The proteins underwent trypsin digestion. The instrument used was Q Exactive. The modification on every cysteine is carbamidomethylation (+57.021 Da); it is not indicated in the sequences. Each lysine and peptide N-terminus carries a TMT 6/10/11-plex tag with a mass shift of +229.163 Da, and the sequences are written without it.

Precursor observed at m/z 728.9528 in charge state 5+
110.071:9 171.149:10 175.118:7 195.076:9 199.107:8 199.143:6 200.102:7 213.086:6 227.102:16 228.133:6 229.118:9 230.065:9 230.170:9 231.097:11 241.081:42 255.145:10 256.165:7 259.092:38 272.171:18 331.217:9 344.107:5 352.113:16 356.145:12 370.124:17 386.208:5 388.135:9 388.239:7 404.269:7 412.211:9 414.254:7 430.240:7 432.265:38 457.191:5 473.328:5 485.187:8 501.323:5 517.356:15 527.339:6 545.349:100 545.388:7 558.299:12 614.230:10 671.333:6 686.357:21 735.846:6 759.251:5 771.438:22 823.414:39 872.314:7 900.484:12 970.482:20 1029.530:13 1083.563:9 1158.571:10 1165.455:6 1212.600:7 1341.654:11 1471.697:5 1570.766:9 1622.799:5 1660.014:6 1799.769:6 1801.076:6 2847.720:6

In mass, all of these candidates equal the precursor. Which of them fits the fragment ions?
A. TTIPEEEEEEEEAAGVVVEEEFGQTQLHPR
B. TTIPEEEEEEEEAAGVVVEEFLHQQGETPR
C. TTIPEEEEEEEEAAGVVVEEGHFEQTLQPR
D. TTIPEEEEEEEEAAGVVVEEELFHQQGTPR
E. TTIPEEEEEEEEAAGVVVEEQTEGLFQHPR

D, namely TTIPEEEEEEEEAAGVVVEEELFHQQGTPR.

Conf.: 0.99
Marked peaks:
ion	m/z
imm H	110.071
VV-CO internal	171.149
y1	175.118
TP internal	199.107
VV internal	199.143
AAG internal	200.102
PE internal	227.102
AGV internal	228.133
VE internal	229.118
cleaved tag	230.170
EE-CO internal	231.097
EE-H2O internal	241.081
y2-NH3	255.145
GVV internal	256.165
EE internal	259.092
y2	272.171
b1	331.217
PEE internal	356.145
EEE-H2O internal	370.124
EEE internal	388.135
a2	404.269
y7^2+	412.211
b2-H2O	414.254
y4	430.240
b2	432.265
PEEE internal	485.187
a3	517.356
b3-H2O	527.339
b3	545.349
y5	558.299
PEEEE internal	614.230
y11^2+	671.333
y6	686.357
y12^2+	735.846
b5	771.438
y7	823.414
b6	900.484
y8	970.482
b7	1029.530
y9	1083.563
b8	1158.571
y10	1212.600
y11	1341.654